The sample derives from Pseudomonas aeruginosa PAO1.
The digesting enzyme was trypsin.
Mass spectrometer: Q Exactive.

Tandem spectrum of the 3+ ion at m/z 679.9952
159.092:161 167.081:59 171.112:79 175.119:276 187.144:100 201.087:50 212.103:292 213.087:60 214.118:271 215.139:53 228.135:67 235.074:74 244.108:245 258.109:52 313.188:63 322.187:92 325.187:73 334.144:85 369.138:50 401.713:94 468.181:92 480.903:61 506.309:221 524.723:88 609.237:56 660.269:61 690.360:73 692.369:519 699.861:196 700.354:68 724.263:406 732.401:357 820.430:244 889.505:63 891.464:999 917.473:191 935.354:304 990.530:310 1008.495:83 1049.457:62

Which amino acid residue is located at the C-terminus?
Residue: arginine (R).

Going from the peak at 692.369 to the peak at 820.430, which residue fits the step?
Gap: 128.061 | Match: glutamine (Q) | Residue mass: 128.059

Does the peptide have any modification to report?
Yes, this peptide has oxidation on M1 and oxidation on M5.

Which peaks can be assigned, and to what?
891.464,y8
692.369,y6
724.263,b7
990.530,y9
935.354,b9
212.103,internal-PN
175.119,y1
820.430,y7
506.309,y4
401.713,y7-H2O²⁺
322.187,y2
334.144,b3
171.112,internal-VA
235.074,b2
325.187,internal-PNL
228.135,internal-NL
660.269,b7-CH4SO
213.087,internal-DP
609.237,b6
258.109,internal-GEA
201.087,internal-EA

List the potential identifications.
M[Oxidation]SVGM[Oxidation]ADPNLVAQGEALFR (almost certain)

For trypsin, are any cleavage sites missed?
Count: 0.